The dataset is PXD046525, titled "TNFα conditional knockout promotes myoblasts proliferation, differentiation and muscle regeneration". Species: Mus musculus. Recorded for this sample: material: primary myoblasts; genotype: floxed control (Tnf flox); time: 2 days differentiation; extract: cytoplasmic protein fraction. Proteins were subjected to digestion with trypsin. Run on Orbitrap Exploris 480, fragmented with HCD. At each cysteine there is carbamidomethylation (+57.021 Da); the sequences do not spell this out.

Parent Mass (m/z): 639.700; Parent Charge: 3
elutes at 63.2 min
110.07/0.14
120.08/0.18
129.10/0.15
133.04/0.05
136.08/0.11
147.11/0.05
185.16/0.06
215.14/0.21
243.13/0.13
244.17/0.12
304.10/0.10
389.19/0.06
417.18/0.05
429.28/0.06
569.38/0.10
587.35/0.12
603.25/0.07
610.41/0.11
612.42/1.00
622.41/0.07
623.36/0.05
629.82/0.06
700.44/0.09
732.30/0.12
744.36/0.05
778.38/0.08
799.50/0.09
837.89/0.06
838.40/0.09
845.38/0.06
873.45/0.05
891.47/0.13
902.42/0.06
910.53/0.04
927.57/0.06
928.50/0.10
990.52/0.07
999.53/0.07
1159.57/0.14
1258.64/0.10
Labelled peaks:
y1-H2O	129.10
immonium Y	136.08
y1	147.11
b3-NH3	389.19
y4	429.28
y6	587.35
y7	700.44
b7	778.38
y8	799.50
b8-H2O	873.45
b8	891.47
y9-NH3	910.53
y9	927.57
b9	990.52
Best match: KYNSLGDLVQVLGTPGKK (confidence 0.90)
Formula: C86H145N23O26
Intensity explained: 26%
Protein's organism: Mus musculus
Residues whose order the peaks leave open: K1-D7, G13-T14, P15-K17